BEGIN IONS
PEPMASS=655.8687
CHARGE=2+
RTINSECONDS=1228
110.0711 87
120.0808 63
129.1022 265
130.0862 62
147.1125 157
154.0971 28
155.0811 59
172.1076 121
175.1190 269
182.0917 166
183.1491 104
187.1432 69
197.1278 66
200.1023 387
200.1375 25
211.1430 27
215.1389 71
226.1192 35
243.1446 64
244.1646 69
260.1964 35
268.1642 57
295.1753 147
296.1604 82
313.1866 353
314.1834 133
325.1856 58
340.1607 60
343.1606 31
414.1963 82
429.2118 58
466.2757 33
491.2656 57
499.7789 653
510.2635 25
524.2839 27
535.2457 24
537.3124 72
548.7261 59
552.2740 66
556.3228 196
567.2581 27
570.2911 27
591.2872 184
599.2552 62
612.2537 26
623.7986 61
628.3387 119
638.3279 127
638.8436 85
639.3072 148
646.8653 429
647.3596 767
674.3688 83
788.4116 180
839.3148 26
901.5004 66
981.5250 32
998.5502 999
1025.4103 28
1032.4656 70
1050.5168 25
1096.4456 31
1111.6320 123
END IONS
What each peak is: 110.0711 is immonium H | 172.1076 is a2 | 175.1190 is y1 | 182.0917 is b2-H2O | 183.1491 is int(LP-CO) | 200.1023 is b2 | 211.1430 is int(LP) | 295.1753 is b3-H2O | 296.1604 is b3-NH3 | 313.1866 is b3 | 325.1856 is int(PIN) | 466.2757 is y3 | 491.2656 is y8-NH3++ | 499.7789 is y8++ | 537.3124 is y4 | 556.3228 is y9++ | 646.8653 is precursor-H2O++ | 647.3596 is precursor-NH3++ | 674.3688 is y5 | 788.4116 is y6 | 901.5004 is y7 | 981.5250 is y8-NH3 | 998.5502 is y8 | 1111.6320 is y9
Top candidate: QALPINHAYKR
Posterior probability: 0.99
Molecular formula: C59H95N19O15 | Precursor mass error: -2.0 ppm | Intensity explained: 67% | Protein match: DZF domain-containing protein (100123746, A0A7M7G9T6) | Species: Nasonia vitripennis | Order not fixed by the main ion series: Q1-A2, Y9-K10

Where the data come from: The biological material was derived from Nasonia vitripennis. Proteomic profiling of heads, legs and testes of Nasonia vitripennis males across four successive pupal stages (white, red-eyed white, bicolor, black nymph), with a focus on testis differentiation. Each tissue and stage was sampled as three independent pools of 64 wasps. The protein sample was treated with trypsin for digestion. Tandem mass spectra were obtained on Q Exactive HF.